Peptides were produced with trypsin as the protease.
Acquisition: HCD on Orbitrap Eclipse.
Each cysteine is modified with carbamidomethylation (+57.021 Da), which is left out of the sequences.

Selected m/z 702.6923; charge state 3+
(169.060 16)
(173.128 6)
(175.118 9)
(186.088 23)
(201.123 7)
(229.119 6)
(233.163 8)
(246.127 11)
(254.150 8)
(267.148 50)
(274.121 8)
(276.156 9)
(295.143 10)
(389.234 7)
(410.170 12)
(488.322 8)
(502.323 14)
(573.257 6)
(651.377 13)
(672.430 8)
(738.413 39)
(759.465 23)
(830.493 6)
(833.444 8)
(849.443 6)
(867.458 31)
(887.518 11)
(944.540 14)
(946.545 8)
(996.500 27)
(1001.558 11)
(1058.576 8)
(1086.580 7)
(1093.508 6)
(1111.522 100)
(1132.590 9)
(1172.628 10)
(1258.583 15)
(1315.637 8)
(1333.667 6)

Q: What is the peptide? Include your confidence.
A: GQFGLASICNGGGGASAVLIEK
Match confidence: 0.99

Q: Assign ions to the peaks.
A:
m/z 186.088: b2
m/z 759.465: y7
m/z 169.060: b2-NH3
m/z 944.540: y10
m/z 502.323: y4
m/z 1001.558: y11
m/z 887.518: y9
m/z 1172.628: y13
m/z 276.156: y2
m/z 1058.576: y12
m/z 1315.637: y14-NH3
m/z 672.430: y6
m/z 389.234: y3
m/z 830.493: y8
Another precursor seems to contribute: FFDEESYSLLR/2 at m/z 703.33, with y1 175.118, b2 295.143, b3 410.170, y4 488.322, y5 651.377, y6 738.413, y7 867.458, y8 996.500, y9 1111.522